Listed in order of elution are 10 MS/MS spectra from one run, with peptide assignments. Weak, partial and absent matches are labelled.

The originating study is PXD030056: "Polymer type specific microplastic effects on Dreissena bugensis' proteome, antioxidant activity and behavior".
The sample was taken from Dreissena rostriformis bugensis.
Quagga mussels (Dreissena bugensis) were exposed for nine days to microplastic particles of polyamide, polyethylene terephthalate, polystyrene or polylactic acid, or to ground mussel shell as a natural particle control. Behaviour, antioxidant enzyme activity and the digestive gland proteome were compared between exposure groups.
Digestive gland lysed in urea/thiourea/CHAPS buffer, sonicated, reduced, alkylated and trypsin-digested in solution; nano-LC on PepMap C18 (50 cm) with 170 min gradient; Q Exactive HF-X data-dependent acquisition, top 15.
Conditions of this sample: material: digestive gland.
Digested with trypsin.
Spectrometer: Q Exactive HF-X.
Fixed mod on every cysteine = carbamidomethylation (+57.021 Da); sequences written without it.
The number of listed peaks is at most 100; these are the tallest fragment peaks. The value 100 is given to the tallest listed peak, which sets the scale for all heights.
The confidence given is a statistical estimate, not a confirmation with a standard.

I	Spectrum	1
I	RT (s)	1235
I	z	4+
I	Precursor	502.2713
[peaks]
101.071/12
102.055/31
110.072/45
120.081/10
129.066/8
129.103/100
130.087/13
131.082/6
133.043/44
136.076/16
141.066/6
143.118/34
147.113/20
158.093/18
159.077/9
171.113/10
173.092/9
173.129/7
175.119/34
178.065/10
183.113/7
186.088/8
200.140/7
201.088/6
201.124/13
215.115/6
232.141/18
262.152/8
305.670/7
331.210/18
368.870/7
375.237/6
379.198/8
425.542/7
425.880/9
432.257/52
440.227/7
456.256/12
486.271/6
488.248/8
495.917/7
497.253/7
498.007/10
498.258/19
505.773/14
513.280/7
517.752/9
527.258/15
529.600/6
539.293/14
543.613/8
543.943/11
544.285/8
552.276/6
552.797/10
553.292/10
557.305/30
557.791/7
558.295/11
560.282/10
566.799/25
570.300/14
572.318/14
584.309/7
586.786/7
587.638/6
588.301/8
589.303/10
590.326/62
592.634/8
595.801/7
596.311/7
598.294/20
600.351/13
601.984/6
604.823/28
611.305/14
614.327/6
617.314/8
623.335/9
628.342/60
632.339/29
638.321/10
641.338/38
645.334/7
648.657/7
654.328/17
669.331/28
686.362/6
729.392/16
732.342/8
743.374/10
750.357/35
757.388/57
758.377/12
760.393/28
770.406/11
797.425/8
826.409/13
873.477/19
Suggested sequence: RPEGSAAKPTHLQEQLSR selected as M+1 (confident)
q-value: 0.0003 | From protein: EF-hand domain-containing protein (DPMN_031890, A0A9D4RIF1) | Observed mass: 2005.056 Da (M+1 peak)
Fragment ions:
101.071,imm. Q
102.055,imm. E
110.072,imm. H
158.093,y1-NH3
175.119,y1
262.152,y2
375.237,y3
440.227,b4
486.271,y4-NH3
497.253,y8-NH3++
498.258,b10++
505.773,y8++
527.258,b5
544.285,b15+++
557.791,b11-H2O++
558.295,b11-H2O++ isotope
566.799,b11++
570.300,a6
596.311,y10-NH3++
598.294,b6
604.823,y10++
614.327,y5-H2O
623.335,b12++
632.339,y5
641.338,a7
669.331,b7
743.374,y6-NH3
760.393,y6
797.425,b8
873.477,y7

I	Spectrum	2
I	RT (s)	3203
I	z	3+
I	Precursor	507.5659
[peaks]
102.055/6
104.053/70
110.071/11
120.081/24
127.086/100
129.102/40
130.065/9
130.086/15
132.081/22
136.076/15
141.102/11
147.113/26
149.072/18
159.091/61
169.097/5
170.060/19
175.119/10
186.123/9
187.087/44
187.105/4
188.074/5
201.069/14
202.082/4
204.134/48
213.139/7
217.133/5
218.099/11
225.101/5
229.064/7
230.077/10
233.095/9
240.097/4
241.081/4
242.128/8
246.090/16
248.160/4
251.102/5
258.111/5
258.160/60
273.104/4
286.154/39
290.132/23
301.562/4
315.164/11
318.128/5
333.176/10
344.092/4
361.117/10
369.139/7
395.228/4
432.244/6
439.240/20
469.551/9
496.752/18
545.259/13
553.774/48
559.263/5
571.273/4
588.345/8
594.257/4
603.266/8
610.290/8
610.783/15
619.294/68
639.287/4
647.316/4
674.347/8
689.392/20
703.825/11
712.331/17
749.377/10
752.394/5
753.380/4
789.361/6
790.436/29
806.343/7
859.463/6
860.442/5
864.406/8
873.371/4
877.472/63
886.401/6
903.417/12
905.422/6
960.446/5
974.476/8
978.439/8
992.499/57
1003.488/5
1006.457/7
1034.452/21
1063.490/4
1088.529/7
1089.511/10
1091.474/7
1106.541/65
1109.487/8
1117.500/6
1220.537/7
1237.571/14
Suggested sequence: no reliable match
Observed mass: 1519.676 Da

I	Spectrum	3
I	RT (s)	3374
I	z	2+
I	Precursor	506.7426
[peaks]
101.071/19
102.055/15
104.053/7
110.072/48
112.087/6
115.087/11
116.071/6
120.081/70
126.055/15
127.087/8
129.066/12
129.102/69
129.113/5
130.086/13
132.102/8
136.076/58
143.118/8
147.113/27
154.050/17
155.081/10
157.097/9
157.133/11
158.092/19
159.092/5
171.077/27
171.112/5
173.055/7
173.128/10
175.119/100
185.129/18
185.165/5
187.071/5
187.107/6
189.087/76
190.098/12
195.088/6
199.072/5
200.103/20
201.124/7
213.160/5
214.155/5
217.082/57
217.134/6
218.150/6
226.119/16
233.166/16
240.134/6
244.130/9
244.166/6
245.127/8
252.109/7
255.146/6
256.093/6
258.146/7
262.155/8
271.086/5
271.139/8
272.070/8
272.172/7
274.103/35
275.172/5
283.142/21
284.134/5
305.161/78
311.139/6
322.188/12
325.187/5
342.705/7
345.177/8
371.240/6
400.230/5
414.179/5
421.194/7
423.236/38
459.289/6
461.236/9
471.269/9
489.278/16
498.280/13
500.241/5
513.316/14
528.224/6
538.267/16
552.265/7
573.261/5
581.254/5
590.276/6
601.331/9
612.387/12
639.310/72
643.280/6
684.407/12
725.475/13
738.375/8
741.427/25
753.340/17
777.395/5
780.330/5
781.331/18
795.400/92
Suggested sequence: SEGVTDFTR selected as M+1 (confident)
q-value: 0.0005 | From protein: Uncharacterized protein (DPMN_173963, A0A9D4II46) | Observed mass: 1011.471 Da (M+1 peak)
Fragment ions:
102.055,imm. E
112.087,imm. R-NH3
120.081,imm. F
129.113,imm. R
158.092,y1-NH3
175.119,y1
189.087,a2
199.072,b2-H2O
217.082,b2
240.134,int. GVT-H2O
256.093,b3-H2O
258.146,int. GVT
274.103,b3
423.236,y3
538.267,y4
639.310,y5
738.375,y6
777.395,y7-H2O
795.400,y7

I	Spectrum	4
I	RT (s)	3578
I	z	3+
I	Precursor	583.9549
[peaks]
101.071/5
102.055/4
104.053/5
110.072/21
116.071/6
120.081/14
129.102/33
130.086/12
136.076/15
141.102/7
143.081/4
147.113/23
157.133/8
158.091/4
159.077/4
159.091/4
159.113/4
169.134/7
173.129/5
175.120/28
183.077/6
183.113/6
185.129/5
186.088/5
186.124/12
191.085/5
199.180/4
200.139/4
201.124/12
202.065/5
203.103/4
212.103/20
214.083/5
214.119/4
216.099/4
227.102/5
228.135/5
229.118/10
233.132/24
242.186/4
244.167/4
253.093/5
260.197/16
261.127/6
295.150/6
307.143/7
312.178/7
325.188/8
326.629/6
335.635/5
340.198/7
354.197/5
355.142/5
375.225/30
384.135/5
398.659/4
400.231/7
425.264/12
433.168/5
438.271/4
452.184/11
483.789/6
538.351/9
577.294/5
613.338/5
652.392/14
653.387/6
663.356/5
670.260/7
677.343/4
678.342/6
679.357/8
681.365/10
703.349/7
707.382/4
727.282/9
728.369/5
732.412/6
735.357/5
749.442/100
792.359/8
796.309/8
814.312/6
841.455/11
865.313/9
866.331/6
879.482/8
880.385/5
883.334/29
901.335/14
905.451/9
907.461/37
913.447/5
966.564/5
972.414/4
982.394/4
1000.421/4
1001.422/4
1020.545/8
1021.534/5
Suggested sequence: HGQEMSGSSVPNILHR selected as M+1 (confident)
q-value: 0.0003 | From protein: V-type proton ATPase subunit a (DPMN_026949, A0A9D4RD15) | Observed mass: 1748.843 Da (M+1 peak)
Fragment ions:
101.071,imm. Q
102.055,imm. E
104.053,imm. M
110.072,imm. H
158.091,y1-NH3
175.120,y1
295.150,a3
312.178,y2
325.188,int. PNI
326.629,b6-H2O++
335.635,b6++
355.142,b7-H2O++
375.225,y6++
398.659,b8-H2O++
425.264,y3
438.271,int. PNIL
452.184,b4
538.351,y4
652.392,y5
670.260,b6
727.282,b7
732.412,y6-NH3
749.442,y6
796.309,b8-H2O
814.312,b8
883.334,b9-H2O
901.335,b9
982.394,b10-H2O
1000.421,b10
1001.422,b10 isotope

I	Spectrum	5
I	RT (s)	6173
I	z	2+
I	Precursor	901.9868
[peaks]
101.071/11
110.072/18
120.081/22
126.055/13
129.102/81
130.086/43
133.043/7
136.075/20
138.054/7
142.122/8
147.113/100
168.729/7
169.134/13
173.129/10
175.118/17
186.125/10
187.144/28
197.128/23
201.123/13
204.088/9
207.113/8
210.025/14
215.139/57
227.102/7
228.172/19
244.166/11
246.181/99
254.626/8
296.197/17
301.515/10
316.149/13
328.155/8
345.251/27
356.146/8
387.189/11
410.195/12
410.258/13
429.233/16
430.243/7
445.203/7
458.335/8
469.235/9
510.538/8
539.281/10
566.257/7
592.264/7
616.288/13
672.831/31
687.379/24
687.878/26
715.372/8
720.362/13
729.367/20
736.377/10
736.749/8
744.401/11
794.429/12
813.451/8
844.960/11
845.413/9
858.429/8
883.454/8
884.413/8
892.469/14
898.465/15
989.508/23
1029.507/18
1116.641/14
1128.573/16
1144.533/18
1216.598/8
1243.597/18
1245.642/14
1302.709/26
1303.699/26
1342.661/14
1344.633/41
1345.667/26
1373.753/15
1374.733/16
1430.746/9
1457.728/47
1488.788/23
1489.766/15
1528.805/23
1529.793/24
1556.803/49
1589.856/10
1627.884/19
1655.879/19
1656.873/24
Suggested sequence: LTVDAGEFRPEELVVK selected as M+1 (confident)
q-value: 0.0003 | From protein: SHSP domain-containing protein (DPMN_007994, A0A9D4RWX0) | Observed mass: 1801.959 Da (M+1 peak)
Fragment ions:
120.081,imm. F
129.102,y1-H2O
130.086,y1-NH3
147.113,y1
173.129,int. TV-CO
187.144,a2
197.128,b2-H2O
201.123,int. TV
215.139,b2
227.102,int. PE
228.172,y2-H2O
246.181,y2
296.197,b3-H2O
316.149,int. TVD
345.251,y3
356.146,int. PEE
387.189,int. TVDA
429.233,b4
458.335,y4
539.281,b6-H2O
672.831,b12++
687.379,y12++
687.878,y12++ isotope
720.362,b13-H2O++
729.367,b13++
736.377,y13-NH3++
794.429,y14++
844.960,y15++
892.469,prec-H2O++
989.508,b9
1116.641,y9
1302.709,y11
1344.633,b12
1373.753,y12
1457.728,b13
1488.788,y13
1528.805,a14
1556.803,b14
1627.884,a15
1655.879,b15
1656.873,b15 isotope

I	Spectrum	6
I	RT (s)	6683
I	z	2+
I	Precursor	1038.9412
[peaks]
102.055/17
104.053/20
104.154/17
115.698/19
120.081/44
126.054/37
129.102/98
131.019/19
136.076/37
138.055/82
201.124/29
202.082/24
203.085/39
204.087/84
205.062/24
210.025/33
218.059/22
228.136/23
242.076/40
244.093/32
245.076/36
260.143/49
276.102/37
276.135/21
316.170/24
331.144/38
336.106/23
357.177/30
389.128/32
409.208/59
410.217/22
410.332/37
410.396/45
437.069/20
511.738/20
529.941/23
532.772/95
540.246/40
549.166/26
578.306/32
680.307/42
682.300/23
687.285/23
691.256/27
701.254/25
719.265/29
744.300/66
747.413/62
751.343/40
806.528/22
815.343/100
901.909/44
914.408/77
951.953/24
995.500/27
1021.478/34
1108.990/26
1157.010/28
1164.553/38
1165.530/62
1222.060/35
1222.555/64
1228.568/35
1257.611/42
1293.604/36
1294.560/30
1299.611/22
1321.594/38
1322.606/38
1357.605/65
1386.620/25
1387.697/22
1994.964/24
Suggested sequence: GSDECGIESNIVAGM[Oxidation]MKFD selected as M+1 (fairly confident); GSDECGIESNIVAGMM[Oxidation]KFD selected as M+1 (doubtful)
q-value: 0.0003 | Observed mass: 2075.868 Da (M+1 peak)
Fragment ions for the leading candidate:
102.055,imm. E
104.053,imm. M
120.081,imm. F
228.136,int. VAG
242.076,b3-H2O
276.102,int. AGM[Oxidation]
331.144,int. CGI
336.106,int. GM[Oxidation]M
389.128,b4
409.208,y3
540.246,y4
549.166,b5
680.307,y6-CH4SO
687.285,y5
701.254,b7-H2O
719.265,b7
744.300,y6
751.343,y7-CH4SO
815.343,y7
914.408,y8
1228.568,y11
1293.604,y12-CH4SO
1357.605,y12

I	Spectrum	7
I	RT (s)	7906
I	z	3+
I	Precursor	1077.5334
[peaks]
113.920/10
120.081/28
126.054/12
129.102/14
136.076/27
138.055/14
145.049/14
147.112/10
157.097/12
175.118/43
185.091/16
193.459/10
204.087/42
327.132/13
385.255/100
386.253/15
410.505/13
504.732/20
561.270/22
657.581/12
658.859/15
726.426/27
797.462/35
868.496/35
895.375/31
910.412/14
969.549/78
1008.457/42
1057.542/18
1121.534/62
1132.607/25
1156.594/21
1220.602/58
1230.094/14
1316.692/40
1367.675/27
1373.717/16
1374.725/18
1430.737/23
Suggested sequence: SRGFM[Oxidation]DNALLVFTTDNGGPSYTAANNLPLR selected as M+2 (fairly confident); SRGFM[Oxidation]DNALLVFTTDN[Deamidated]GGPSYTAANNLPLR selected as M+1 (doubtful)
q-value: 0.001 | From protein: Sulfatase N-terminal domain-containing protein (DPMN_016123, A0A9D4N937) | Observed mass: 3229.578 Da (M+2 peak)
Fragment ions for the leading candidate:
120.081,imm. F
136.076,imm. Y
157.097,int. PS-CO
175.118,y1
185.091,int. PS
385.255,y3
504.732,b9++
561.270,b10++
658.859,y12++
726.426,y6
797.462,y7
868.496,y8
895.375,b8
969.549,y9
1008.457,b9
1057.542,b10-CH4SO
1121.534,b10
1132.607,y10
1220.602,b11
1316.692,y12
1367.675,b12
1373.717,y13
1374.725,y13 isotope
1430.737,y14

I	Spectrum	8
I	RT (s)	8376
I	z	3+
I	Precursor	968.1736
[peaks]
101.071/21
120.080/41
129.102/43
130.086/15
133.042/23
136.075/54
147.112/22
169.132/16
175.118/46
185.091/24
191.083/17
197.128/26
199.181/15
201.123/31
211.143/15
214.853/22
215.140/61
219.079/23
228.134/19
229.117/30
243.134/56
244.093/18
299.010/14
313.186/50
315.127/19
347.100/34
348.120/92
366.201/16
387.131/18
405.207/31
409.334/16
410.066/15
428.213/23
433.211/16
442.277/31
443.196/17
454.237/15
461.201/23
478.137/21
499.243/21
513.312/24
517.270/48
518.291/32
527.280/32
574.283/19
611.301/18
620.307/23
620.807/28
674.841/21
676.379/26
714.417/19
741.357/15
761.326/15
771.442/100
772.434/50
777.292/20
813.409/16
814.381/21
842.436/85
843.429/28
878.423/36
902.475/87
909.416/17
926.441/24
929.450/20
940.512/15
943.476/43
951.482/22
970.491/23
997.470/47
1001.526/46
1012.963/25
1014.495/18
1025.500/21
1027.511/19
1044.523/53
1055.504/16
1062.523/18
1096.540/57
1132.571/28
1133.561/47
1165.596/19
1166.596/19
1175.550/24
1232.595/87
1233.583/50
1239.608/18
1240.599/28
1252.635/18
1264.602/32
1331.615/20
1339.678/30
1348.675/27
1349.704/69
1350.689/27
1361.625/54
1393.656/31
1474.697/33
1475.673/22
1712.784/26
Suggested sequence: ELPDEDKVELAVVNPSYVMGPVLNGSK selected as M+3 (fairly confident); ELPDEDKVELAVVN[Deamidated]PSYVMGPVLNGSK selected as M+2 (doubtful)
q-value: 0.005 | Observed mass: 2901.499 Da (M+3 peak)
Fragment ions for the leading candidate:
129.102,y1-H2O
130.086,y1-NH3
136.075,imm. Y
147.112,y1
215.140,a2
243.134,b2
313.186,int. VVN
405.207,y4
518.291,y5
574.283,y11-NH3++
611.301,b11-H2O++
620.307,b11++
620.807,b11++ isotope
674.841,y13++
714.417,y7
771.442,y8
902.475,y9
909.416,b8-NH3
926.441,b8
1001.526,y10
1055.504,b9
1133.561,b21-NH3++
1239.608,b11
1348.675,y13

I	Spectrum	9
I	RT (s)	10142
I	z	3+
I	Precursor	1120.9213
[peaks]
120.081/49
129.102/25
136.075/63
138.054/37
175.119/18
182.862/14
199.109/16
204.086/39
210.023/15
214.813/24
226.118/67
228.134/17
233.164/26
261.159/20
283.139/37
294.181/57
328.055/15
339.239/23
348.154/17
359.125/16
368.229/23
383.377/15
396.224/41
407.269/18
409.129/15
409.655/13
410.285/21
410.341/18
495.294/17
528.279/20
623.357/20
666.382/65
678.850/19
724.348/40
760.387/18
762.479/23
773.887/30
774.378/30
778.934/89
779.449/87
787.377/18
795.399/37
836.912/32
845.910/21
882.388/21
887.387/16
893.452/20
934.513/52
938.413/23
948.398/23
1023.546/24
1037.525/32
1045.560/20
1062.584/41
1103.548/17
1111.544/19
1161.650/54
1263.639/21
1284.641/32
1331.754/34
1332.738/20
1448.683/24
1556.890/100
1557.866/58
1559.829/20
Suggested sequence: KPLPTEPPYTCYVGSLPQGIVQGDLELIFK selected as M+1 (fairly confident)
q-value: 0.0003 | From protein: Eukaryotic translation initiation factor 4H (DPMN_011118, A0A9D4MZY8) | Observed mass: 3359.742 Da (M+1 peak)
Fragment ions:
120.081,imm. F
129.102,y1-H2O
136.075,imm. Y
199.109,int. PT
226.118,int. PQ
228.134,int. VQ
233.164,int. IF-CO
261.159,int. IF
283.139,int. PQG
294.181,y2
339.239,b3
396.224,int. LPQG
407.269,y3
495.294,int. PQGIV
666.382,b6
724.348,b12++
762.479,y6
773.887,b13++
778.934,y14++
836.912,b15-H2O++
845.910,b15++
893.452,b16-H2O++
934.513,y8
1023.546,b9
1045.560,y9-NH3
1062.584,y9
1161.650,y10
1284.641,b11
1331.754,y12
1556.890,y14

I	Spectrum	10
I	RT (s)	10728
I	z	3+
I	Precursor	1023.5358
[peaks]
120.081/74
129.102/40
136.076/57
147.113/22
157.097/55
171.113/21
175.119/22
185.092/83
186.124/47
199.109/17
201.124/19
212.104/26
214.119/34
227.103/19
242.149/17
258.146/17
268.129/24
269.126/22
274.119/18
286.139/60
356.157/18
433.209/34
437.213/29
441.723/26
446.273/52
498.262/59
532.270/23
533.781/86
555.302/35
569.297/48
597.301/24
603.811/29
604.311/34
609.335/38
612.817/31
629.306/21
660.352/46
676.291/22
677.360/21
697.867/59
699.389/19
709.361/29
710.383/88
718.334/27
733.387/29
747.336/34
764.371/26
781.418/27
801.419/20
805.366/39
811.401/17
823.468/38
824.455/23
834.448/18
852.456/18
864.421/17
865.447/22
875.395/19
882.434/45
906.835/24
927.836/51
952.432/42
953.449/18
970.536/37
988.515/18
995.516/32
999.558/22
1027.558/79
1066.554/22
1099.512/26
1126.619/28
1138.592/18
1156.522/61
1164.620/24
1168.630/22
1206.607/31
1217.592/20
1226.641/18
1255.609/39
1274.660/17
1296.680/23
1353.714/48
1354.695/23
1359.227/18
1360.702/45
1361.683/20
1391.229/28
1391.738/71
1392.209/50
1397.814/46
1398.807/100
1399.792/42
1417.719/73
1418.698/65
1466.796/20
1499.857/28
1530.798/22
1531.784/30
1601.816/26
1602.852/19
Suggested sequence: SPTPGGGSVAALAASLGAALGSM[Oxidation]VGFLTYGNKK selected as M+2 (confident)
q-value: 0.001 | From protein: Formimidoyltransferase-cyclodeaminase (DPMN_065497, A0A9D3YTN5) | Observed mass: 3067.586 Da (M+2 peak)
Fragment ions:
120.081,imm. F
129.102,y1-H2O
136.076,imm. Y
147.113,y1
157.097,a2
185.092,b2
212.104,int. PGG
242.149,int. VAA
258.146,a3
268.129,b3-H2O
269.126,int. PGGG
286.139,b3
356.157,int. PGGGS
446.273,y4
555.302,y10-NH3++
609.335,y5
677.360,y13-CH4SO++
709.361,y13++
710.383,y6
801.419,y15++
811.401,b10
823.468,y7
864.421,b11-H2O
865.447,y17++
882.434,b11
970.536,y8
995.516,b12
1027.558,y9
1066.554,b13
1126.619,y10
1206.607,b15-H2O
1353.714,y13-CH4SO
1359.227,y30-CH4SO++
1360.702,y12
1391.229,y30++
1391.738,y30++ isotope
1417.719,y13
1466.796,y14-CH4SO
1530.798,y14